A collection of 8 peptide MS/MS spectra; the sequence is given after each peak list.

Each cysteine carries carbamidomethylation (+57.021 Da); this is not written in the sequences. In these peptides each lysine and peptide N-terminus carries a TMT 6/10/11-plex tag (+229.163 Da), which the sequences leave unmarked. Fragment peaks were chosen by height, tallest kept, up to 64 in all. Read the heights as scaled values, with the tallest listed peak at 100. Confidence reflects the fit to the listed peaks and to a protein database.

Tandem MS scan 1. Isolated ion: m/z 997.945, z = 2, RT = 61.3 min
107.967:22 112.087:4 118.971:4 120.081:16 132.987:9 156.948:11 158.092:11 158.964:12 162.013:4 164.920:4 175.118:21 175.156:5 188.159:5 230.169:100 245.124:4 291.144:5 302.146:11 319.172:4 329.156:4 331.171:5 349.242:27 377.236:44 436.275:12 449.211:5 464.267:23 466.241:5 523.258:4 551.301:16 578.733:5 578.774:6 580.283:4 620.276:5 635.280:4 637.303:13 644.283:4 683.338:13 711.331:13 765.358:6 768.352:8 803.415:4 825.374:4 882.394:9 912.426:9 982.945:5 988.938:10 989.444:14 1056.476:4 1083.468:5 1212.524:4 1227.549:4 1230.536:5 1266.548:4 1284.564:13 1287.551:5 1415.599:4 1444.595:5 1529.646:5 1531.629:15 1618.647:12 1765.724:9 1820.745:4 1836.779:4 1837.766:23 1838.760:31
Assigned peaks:
y_1 175.118
y_3 319.172
y_4 466.241
y_5 523.258
y_6 580.283
y_7 637.303
y_9 765.358
y_10 912.426
y_12 1056.476
y_15 1227.549
y_16 1284.564
y_17 1444.595
y_18 1531.629
y_19 1618.647
b_1 377.236
b_2 464.267
b_3 551.301
b_4 711.331
b_5 768.352
b_6 825.374
b_7 882.394
b_10 1083.468
b_11 1230.536
b_12 1287.551
b_14 1415.599
b_16 1529.646
y_1-NH3 158.092
y_2-NH3 245.124
y_3-NH3 302.146
y_4-NH3 449.211
y_7-NH3 620.276
y_16-H2O 1266.548
b_11-H2O 1212.524
a_1 349.242
a_2 436.275
a_4 683.338
prec-H2O++ 988.938
prec-NH3++ 989.444
R-NH3 immonium 112.087
F immonium 120.081
intact tag 230.169
Top hit: FSSCGGGGGSFGAGGGFGSR, very strong, 99%
Explained intensity: 73%
Neutral mass: 1993.875 Da

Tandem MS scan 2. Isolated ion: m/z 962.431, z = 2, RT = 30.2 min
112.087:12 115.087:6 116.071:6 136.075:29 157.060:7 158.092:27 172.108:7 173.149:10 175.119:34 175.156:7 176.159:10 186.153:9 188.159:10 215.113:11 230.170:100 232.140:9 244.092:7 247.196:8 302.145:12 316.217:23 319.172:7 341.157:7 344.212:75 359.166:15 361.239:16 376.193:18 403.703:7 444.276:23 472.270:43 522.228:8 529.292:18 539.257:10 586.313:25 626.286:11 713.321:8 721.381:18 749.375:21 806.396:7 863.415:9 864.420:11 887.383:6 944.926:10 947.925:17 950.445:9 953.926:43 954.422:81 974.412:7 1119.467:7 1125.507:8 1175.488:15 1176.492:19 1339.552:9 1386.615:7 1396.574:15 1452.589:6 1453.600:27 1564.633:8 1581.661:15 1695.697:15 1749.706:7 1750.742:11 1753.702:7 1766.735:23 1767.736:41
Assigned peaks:
y_1 175.119
y_2 232.140
y_3 319.172
y_4 376.193
y_5 539.257
y_6 626.286
y_7 713.321
y_9 887.383
y_10 974.412
y_13 1175.488
y_16 1452.589
b_1 344.212
b_2 472.270
b_3 529.292
b_4 586.313
b_5 749.375
b_6 806.396
b_7 863.415
b_8 950.445
y_1-NH3 158.092
y_2-NH3 215.113
y_3-NH3 302.145
y_4-NH3 359.166
y_5-NH3 522.228
a_1 316.217
a_2 444.276
a_5 721.381
prec-NH3++ 953.926
R-NH3 immonium 112.087
Y immonium 136.075
intact tag 230.170
prec-NH3++ isotope 954.422
y_13 isotope 1176.492
Top hit: NQGGYGGSSSSSSYGSGR, very strong, 99%
Explained intensity: 68%
Neutral mass: 1922.847 Da

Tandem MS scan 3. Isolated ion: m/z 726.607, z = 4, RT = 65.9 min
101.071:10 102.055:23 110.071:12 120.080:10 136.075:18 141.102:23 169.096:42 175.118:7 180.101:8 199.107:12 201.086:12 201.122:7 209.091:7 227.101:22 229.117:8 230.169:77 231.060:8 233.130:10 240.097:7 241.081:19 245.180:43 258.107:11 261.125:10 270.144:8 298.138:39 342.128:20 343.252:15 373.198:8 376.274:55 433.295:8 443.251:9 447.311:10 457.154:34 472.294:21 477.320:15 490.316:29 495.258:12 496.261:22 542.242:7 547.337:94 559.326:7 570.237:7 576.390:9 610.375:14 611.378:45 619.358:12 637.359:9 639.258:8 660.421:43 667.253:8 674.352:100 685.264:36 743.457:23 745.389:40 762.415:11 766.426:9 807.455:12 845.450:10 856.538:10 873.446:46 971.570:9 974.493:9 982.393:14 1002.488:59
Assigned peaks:
y_1 376.274
y_2 490.316
y_3 547.337
y_4 660.421
y_5 807.455
b_1 343.252
b_2 472.294
b_3 559.326
b_4 674.352
b_5 745.389
b_6 873.446
b_7 1002.488
y_5-CH4SO 743.457
y_6-CH4SO 856.538
y_7-CH4SO 971.570
a_6 845.450
a_7 974.493
int(EPA) 298.138
int(PED) 342.128
int(PEDD) 457.154
int(PEDDL) 570.237
int(PAEPED) 639.258
int(PEDDLD) 685.264
Q immonium 101.071
E immonium 102.055
intact tag 230.169
Top hit: IESDAQEPAEPEDDLDIM[Oxidation]LGNK, very strong, 99%
Explained intensity: 62%
Neutral mass: 2902.399 Da

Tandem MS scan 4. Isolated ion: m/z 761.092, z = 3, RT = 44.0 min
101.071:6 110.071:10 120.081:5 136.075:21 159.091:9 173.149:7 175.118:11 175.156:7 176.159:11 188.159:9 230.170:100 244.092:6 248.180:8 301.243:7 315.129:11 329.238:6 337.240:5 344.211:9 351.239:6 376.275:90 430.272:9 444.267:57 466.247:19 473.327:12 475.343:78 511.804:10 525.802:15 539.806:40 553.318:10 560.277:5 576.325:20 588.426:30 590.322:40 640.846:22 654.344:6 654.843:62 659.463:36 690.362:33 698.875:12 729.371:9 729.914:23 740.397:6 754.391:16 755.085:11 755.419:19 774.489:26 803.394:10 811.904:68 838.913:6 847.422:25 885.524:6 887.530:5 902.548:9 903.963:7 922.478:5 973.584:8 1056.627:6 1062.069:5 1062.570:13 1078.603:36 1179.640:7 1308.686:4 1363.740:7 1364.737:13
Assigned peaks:
y_1 376.275
y_2 475.343
y_3 588.426
y_4 659.463
y_5 774.489
y_6 902.548
y_7 973.584
b_1 344.211
b_2++ 351.239
b_4 887.530
b_4++ 444.267
b_5++ 525.802
b_6 1179.640
b_6++ 590.322
b_7 1308.686
b_7++ 654.843
b_8++ 690.362
b_9++ 754.391
b_10++ 811.904
b_11++ 847.422
b_12++ 903.963
y_6-NH3 885.524
b_10-NH3++ 803.394
b_11-NH3++ 838.913
prec-H2O+++ 755.085
prec-NH3+++ 755.419
int(QD) 244.092
int(AQD) 315.129
Q immonium 101.071
Y immonium 136.075
intact tag 230.170
Top hit: NKGEYEEAQDAIVK, very strong, 99%
Explained intensity: 68%
Neutral mass: 2280.254 Da

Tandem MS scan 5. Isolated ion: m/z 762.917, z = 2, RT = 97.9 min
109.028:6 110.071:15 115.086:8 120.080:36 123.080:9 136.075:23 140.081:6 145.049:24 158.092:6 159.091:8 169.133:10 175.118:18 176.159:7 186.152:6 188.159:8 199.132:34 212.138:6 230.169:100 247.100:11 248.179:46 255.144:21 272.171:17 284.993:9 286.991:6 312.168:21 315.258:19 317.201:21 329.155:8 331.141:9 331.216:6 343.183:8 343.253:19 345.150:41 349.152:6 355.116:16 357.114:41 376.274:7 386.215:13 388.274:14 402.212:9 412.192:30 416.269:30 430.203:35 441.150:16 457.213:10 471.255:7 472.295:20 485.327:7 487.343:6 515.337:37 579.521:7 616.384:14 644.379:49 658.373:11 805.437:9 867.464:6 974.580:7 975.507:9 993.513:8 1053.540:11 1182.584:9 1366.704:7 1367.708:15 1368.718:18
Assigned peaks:
y_1 175.118
y_2 272.171
y_7 867.464
y_8 1053.540
y_9 1182.584
b_1 343.253
b_2 472.295
b_3 658.373
b_4 805.437
b_6 993.513
y_1-NH3 158.092
y_2-NH3 255.144
y_3-NH3 402.212
b_6-H2O 975.507
a_1 315.258
F immonium 120.080
W immonium 159.091
intact tag 230.169
Top hit: LEWFSTLFPR, very strong, 99%
Explained intensity: 31%
Neutral mass: 1523.819 Da

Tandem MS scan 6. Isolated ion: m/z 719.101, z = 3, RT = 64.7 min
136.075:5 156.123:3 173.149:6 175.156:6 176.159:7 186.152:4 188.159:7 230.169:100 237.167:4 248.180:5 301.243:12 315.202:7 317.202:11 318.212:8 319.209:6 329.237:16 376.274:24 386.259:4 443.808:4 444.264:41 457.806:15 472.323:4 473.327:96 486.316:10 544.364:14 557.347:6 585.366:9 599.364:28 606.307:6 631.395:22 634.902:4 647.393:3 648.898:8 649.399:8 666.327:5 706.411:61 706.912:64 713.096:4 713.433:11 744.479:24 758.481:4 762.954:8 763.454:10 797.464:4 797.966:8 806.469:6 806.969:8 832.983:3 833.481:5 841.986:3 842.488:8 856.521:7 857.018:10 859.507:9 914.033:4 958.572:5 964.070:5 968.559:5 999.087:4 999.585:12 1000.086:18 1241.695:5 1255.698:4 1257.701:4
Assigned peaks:
y_1 376.274
y_2 473.327
y_2++ 237.167
y_3 544.364
y_4 631.395
y_5 744.479
y_6 859.507
y_7 958.572
y_10 1241.695
y_12++ 856.521
y_13++ 914.033
b_1 329.237
b_2 444.264
b_3 557.347
b_4++ 457.806
b_5++ 486.316
b_7++ 599.364
b_8++ 648.898
b_9++ 706.411
b_10++ 762.954
b_11++ 806.469
b_12++ 841.986
b_11-H2O++ 797.464
b_12-H2O++ 832.983
b_12-NH3++ 833.481
a_1 301.243
prec-H2O+++ 713.096
intact tag 230.169
b_8++ isotope 649.399
b_9++ isotope 706.912
b_10++ isotope 763.454
b_11-H2O++ isotope 797.966
b_11++ isotope 806.969
y_12++ isotope 857.018
Top hit: VDLKGPEVDISAPK, very strong, 99%
Explained intensity: 78%
Neutral mass: 2154.281 Da

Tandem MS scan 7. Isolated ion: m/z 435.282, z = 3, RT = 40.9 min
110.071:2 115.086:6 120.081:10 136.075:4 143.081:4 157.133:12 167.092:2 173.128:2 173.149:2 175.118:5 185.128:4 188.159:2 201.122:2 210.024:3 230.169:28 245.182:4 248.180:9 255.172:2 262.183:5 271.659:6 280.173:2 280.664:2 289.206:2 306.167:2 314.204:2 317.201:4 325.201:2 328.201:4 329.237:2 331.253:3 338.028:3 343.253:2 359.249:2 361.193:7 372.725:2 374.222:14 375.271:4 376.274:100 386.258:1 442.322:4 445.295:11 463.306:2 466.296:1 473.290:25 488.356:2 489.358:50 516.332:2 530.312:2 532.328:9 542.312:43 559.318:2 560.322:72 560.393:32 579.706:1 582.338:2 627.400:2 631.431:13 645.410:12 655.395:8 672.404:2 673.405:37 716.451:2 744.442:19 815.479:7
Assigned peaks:
y_1 376.274
y_2 489.358
y_2++ 245.182
y_3 560.393
y_4 631.431
b_1 317.201
b_2 374.222
b_3 473.290
b_4 560.322
b_5 673.405
b_6 744.442
b_7 815.479
y_1-NH3 359.249
b_4-H2O 542.312
b_5-H2O 655.395
a_1 289.206
a_3 445.295
a_4 532.328
a_5 645.410
a_6 716.451
int(AA-CO) 115.086
int(AA) 143.081
int(LA-CO) 157.133
int(SL-CO) 173.128
int(LA) 185.128
int(SL) 201.122
intact tag 230.169
Top hit: SGVSLAALK, very strong, 99%
Explained intensity: 83%
Neutral mass: 1302.824 Da

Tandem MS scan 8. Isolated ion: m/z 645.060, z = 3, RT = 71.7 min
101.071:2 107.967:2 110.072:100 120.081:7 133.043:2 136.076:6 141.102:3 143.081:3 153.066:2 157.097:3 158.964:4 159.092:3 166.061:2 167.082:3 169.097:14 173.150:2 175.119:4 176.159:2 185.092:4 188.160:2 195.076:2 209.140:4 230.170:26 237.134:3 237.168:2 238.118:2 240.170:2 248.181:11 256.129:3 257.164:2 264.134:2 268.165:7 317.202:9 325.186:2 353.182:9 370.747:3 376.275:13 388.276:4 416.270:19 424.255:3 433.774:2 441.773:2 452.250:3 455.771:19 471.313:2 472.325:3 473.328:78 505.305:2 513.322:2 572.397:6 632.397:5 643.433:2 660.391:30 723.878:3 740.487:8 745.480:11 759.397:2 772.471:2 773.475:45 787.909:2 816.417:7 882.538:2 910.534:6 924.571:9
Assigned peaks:
y_1 376.275
y_2 473.328
y_2++ 237.168
y_3 572.397
y_4 643.433
y_5 740.487
y_5++ 370.747
y_7 924.571
b_1 317.202
b_2 416.270
b_3 513.322
b_4 660.391
b_5 773.475
b_6 910.534
b_6++ 455.771
b_7++ 505.305
a_2 388.276
a_4 632.397
a_5 745.480
a_6 882.538
int(PA-CO) 141.102
int(PS-CO) 157.097
int(PS-H2O) 167.082
int(PA) 169.097
int(PS) 185.092
int(HV-CO) 209.140
int(HV) 237.134
int(SPA-H2O) 238.118
int(SPA) 256.129
int(PAV) 268.165
int(PSPA) 353.182
int(PSPAV) 452.250
H immonium 110.072
F immonium 120.081
intact tag 230.170
Top hit: SVPFIHVPSPAVPK, very strong, 99%
Explained intensity: 85%
Neutral mass: 1932.158 Da

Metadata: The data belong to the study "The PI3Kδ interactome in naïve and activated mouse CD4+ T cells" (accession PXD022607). Sample from Mus musculus. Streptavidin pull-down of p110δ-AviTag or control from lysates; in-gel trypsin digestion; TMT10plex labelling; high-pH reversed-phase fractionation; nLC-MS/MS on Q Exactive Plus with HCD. Recorded for this sample: material: CD4+ T cell blasts; extract: streptavidin affinity purification; mixed: p110δ-AviTag vs control pull-down, unstimulated vs TCR-stimulated. Peptides were produced with trypsin as the protease. Fragment spectra were generated by HCD and measured on Q Exactive Plus.